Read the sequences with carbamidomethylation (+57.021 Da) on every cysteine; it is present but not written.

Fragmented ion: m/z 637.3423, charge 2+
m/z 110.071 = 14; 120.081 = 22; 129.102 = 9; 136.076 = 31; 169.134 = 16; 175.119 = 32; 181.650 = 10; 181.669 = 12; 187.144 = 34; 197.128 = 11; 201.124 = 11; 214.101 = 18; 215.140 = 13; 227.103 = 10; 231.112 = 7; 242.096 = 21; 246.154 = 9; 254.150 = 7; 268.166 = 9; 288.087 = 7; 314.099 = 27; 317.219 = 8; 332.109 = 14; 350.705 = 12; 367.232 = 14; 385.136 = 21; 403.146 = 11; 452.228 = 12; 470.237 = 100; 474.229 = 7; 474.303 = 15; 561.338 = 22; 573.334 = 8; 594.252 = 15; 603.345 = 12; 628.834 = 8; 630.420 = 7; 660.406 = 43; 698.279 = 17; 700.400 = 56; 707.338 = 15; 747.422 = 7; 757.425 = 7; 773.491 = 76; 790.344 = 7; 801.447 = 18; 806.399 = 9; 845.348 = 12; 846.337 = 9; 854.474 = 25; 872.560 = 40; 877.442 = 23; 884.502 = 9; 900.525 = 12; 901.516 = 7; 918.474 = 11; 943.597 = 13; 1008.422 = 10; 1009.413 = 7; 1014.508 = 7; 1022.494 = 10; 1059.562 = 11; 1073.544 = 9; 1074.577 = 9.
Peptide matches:
1. VTPVAVIGMACR (prob. 90%)
PTMs: only the fixed ones
Chemical formula: C54H96N16O15S2
Theoretical neutral mass: 1272.6682 Da
Precursor error: +1.4 ppm
Intensity explained: 11%
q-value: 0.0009
Protein: Phthioceranic/hydroxyphthioceranic acid synthase (pks2, P9WQE9)
Residues: 24-35
Measured neutral mass: 1272.670 Da
Assigned peaks:
y1: 175.119
b2: 201.124
y5: 594.252
precursor-NH3++: 628.834
y6: 707.338
y7: 806.399
y8: 877.442
y10: 1073.544
Apparently also in the isolation window: DDTAVLVTLTAR (2+, m/z 637.85): y2 246.154, b3 332.109, b4 403.146, y5 561.338, y6 660.406, y7 773.491, y8 872.560, y9 943.597

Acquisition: This one is from Mycobacterium tuberculosis H37Rv. The peptides result from digestion with trypsin. Which instrument? Orbitrap Eclipse.